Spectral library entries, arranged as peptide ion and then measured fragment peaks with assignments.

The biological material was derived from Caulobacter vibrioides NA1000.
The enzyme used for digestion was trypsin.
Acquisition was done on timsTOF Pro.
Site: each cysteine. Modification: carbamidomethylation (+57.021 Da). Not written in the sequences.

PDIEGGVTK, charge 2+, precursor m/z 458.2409
#1 213.09,124 b2
#2 243.13,27 int. IE
#3 248.16,109 y2
#4 270.11,53
#5 280.17,38
#6 297.15,72
#7 298.18,55 a3
#8 315.16,115 int. GGVT
#9 325.15,53
#10 326.17,123 b3
#11 341.11,57
#12 343.16,137 int. EGGV
#13 347.23,44 y3
#14 357.18,35 int. IEGG
#15 357.18,62
#16 358.16,31 int. DIE
#17 385.17,32
#18 404.25,117 y4
#19 409.19,31
#20 409.21,28
#21 410.17,32
#22 416.22,25
#23 426.21,87
#24 427.22,50 a4
#25 428.25,69
#26 438.16,53
#27 439.22,28
#28 443.26,37 y5-H2O
#29 444.21,89
#30 449.24,47 p-H2O(2+)
#31 454.19,38
#32 455.21,106 b4
#33 456.17,80
#34 456.25,34
#35 461.27,588 y5
#36 472.20,140
#37 523.25,25
#38 524.23,30
#39 526.25,30
#40 541.26,90 a6
#41 543.28,80
#42 569.26,205 b6
#43 571.27,64
#44 572.30,161 y6-H2O
#45 590.31,649 y6
#46 600.30,51
#47 622.32,31
#48 640.32,105
#49 654.31,38
#50 668.32,79 b7
#51 672.32,51
#52 685.39,31 y7-H2O
#53 703.37,26
#54 703.40,769 y7
#55 751.37,92 b8-H2O
#56 753.37,24
#57 769.37,25 b8
#58 800.41,108 y8-H2O
#59 801.39,38
#60 801.40,30 y8-NH3
#61 818.39,70
#62 818.42,999 y8
#63 897.47,43
#64 915.48,448 p
Est. probability: 99%

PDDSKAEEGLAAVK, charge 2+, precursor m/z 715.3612
#1 316.12,10
#2 328.11,18
#3 386.17,13
#4 388.26,45 y4
#5 415.14,51 b4
#6 432.17,16
#7 472.23,14
#8 525.22,11 b5-H2O
#9 534.75,10
#10 543.21,13
#11 543.24,64 b5
#12 549.78,17
#13 551.81,19 y11(2+)
#14 557.25,15 b11(2+)
#15 558.36,49 y6
#16 596.27,22 b6-H2O
#17 605.71,13
#18 609.32,26 y12(2+)
#19 614.28,37 b6
#20 614.32,10
#21 676.35,16
#22 683.34,10
#23 685.86,10
#24 705.89,11
#25 743.31,16 b7
#26 816.45,36 y8
#27 887.48,43 y9
#28 887.50,21
#29 888.47,28
#30 928.47,12
#31 1014.47,11
#32 1131.56,10
#33 1184.53,49 b12
#34 1186.55,15
#35 1332.67,30 y13
#36 1411.69,41
#37 1429.66,135
#38 1429.72,999 p
Est. probability: 99%

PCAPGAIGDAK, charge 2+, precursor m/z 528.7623
#1 230.10,184 a2
#2 235.12,55
#3 258.09,62 b2
#4 299.03,47
#5 314.15,62
#6 315.13,48
#7 329.12,55
#8 329.13,70 b3
#9 333.18,93 y3
#10 364.70,48 y8(2+)
#11 372.19,47 y4-H2O
#12 375.68,69
#13 383.19,60
#14 384.60,46
#15 385.21,50
#16 390.20,122 y4
#17 396.22,77 int. PGAIG
#18 418.23,83
#19 418.73,88
#20 430.84,56
#21 436.23,60
#22 457.05,50
#23 465.25,59
#24 483.20,52
#25 483.21,130 b5
#26 492.08,49
#27 495.11,57
#28 497.29,60
#29 503.28,195 y5
#30 509.26,74
#31 511.25,252 int. PGAIGD
#32 513.28,57
#33 517.31,52
#34 519.79,47
#35 519.82,57
#36 521.25,76
#37 523.01,76
#38 545.22,46
#39 561.29,54
#40 561.79,59
#41 583.24,49
#42 583.28,71
#43 601.34,279
#44 606.59,178
#45 618.37,52
#46 631.34,132 y7
#47 668.32,68
#48 672.41,52
#49 718.41,53
#50 719.37,47
#51 728.40,999 y8
#52 738.40,97
#53 782.42,46
#54 799.43,544 y9
#55 808.83,56
#56 817.44,60
#57 821.83,55
#58 839.37,142 b9
#59 906.49,89
#60 909.88,50
#61 942.44,59 y10-NH3
#62 959.47,217 y10
#63 1055.61,117
#64 1056.51,754 p
Est. probability: 99%

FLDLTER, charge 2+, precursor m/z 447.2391
#1 229.09,52
#2 262.16,52
#3 284.15,37
#4 297.15,31
#5 298.15,55
#6 320.59,56
#7 326.17,46
#8 330.17,33
#9 344.16,34
#10 345.25,61
#11 350.88,66
#12 372.18,40
#13 376.19,84 b3
#14 380.22,55
#15 382.57,45
#16 383.23,44
#17 383.90,55
#18 388.18,26 y3-NH3
#19 390.18,50
#20 405.21,26 y3
#21 406.21,44
#22 414.91,51
#23 434.25,44
#24 437.24,25
#25 443.27,84
#26 468.25,32
#27 474.27,53
#28 476.29,40
#29 476.79,60
#30 485.28,47
#31 489.27,31 b4
#32 490.28,38
#33 507.31,45
#34 511.27,38
#35 516.30,72
#36 518.29,301 y4
#37 526.89,26
#38 528.30,29
#39 530.26,71
#40 536.29,43
#41 571.33,39
#42 580.37,56
#43 589.27,50
#44 597.34,35
#45 613.40,39
#46 616.29,29 y5-NH3
#47 616.31,38
#48 617.30,36
#49 633.32,999 y5
#50 634.30,57
#51 636.35,26
#52 661.41,30
#53 669.39,28
#54 726.43,27
#55 729.41,37
#56 741.44,34
#57 746.38,34
#58 746.40,232 y6
#59 756.39,30
#60 759.40,32
#61 777.47,25
#62 782.32,46
#63 819.49,27
#64 855.90,57
Est. probability: 90%

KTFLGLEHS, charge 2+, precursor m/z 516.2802
#1 222.08,59
#2 225.10,83 y2-H2O
#3 243.11,438 y2
#4 267.11,81 int. EH
#5 289.19,69
#6 315.18,57
#7 318.17,179
#8 324.13,59
#9 336.13,85
#10 344.19,124
#11 354.14,141 y3-H2O
#12 372.16,272 y3
#13 372.19,127
#14 401.22,149
#15 410.20,69
#16 410.22,92
#17 413.24,62 int. LGLE
#18 414.24,100
#19 417.22,59
#20 437.22,158 int. GLEH
#21 447.23,66
#22 450.77,77
#23 462.31,150
#24 473.77,60
#25 487.30,92
#26 504.32,60
#27 507.28,154 p-H2O(2+)
#28 514.31,68
#29 520.77,81
#30 524.24,136 y5-H2O
#31 532.30,112
#32 542.26,620 y5
#33 550.29,97
#34 551.30,156
#35 560.31,126
#36 602.38,58
#37 615.39,70
#38 632.41,95 a6
#39 633.68,87
#40 638.33,108
#41 643.39,111 b6-NH3
#42 655.34,277 y6
#43 660.41,83 b6
#44 669.37,210
#45 697.37,178
#46 754.41,101
#47 761.45,97 a7
#48 770.42,60
#49 771.43,297 b7-H2O
#50 784.40,163 y7-H2O
#51 787.87,59
#52 789.44,195 b7
#53 798.42,119
#54 802.41,999 y7
#55 863.46,100
#56 867.43,60
#57 885.45,222 y8-H2O
#58 903.45,384 y8
#59 904.47,82
#60 913.43,63
#61 925.27,80
#62 926.51,375 b8
#63 944.52,125
#64 1014.53,430
Est. probability: 99%